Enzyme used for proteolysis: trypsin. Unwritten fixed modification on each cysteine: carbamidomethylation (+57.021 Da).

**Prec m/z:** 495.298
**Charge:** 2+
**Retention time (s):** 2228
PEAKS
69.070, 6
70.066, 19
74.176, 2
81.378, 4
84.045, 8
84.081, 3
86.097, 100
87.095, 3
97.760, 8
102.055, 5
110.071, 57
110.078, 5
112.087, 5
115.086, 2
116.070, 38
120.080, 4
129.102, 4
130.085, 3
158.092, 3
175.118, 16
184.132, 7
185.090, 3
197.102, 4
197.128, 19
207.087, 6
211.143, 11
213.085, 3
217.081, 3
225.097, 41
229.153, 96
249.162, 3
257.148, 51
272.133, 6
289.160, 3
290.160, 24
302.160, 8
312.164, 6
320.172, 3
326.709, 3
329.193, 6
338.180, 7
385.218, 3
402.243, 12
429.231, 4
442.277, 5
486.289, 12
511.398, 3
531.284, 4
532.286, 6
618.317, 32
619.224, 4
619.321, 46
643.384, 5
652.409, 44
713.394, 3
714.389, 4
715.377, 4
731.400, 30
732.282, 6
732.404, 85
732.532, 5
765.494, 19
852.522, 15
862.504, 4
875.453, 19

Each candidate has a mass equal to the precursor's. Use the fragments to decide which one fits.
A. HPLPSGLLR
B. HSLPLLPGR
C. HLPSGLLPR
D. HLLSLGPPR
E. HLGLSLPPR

Best fit: B

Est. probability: 99%
Identified fragments:
70.07  immonium P
86.10  immonium L/I
110.07  immonium H
112.09  immonium R-17
158.09  y1-17
175.12  y1
197.10  a2
207.09  b2-18
225.10  b2
312.16  y3-17
320.17  b3-18
326.71  y6(2+)
329.19  y3
338.18  b3
442.28  y4
486.29  p-18(2+)
643.38  b6-18
652.41  y6
765.49  y7
852.52  y8